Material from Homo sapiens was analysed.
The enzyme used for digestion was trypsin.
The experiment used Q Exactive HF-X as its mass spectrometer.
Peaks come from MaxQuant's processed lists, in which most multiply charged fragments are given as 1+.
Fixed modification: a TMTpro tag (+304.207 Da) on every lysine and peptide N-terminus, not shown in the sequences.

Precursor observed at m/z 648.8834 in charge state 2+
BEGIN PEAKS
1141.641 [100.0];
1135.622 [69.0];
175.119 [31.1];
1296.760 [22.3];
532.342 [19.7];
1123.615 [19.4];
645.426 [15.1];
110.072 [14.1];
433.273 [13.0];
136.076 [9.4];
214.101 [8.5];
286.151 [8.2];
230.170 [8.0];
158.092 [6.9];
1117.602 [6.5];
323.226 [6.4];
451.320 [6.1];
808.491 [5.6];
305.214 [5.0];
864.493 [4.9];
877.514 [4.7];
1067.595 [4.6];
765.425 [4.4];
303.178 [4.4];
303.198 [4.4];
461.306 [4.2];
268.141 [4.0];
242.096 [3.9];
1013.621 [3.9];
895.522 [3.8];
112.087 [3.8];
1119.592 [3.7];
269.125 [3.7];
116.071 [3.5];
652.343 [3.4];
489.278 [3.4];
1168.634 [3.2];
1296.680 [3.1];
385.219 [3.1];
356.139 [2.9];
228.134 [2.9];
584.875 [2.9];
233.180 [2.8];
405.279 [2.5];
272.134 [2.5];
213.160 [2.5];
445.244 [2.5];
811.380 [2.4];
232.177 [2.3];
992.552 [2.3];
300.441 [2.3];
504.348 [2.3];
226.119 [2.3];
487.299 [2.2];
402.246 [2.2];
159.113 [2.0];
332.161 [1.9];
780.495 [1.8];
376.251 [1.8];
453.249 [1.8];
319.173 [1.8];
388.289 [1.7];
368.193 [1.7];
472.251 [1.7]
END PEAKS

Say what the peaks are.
{"y1": 175.119, "y2": 303.178, "y3": 402.246, "y4": 489.278, "y5": 652.343, "y6": 765.425, "y7": 864.493, "b1": 433.273, "b2": 532.342, "b3": 645.426, "b4": 808.491, "b5": 895.522, "y1-NH3": 158.092, "y2-NH3": 286.151, "y3-NH3": 385.219, "y4-NH3": 472.251, "b5-H2O": 877.514, "a1": 405.279, "a2": 504.348, "a4": 780.495, "prec": 1296.760, "immonium R-NH3": 112.087, "immonium Y": 136.076, "whole tag": 305.214}

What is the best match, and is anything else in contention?
1. QVIYSVQR - high, 99%

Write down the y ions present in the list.
y1, y2, y3, y4, y5, y6 and y7.

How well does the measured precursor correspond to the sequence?
Theory gives m/z 648.8834; the error is then 0.0 ppm.

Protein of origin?
G-protein coupled receptor-associated protein LMBRD2 (LMBRD2, Q68DH5), residues 312 to 319.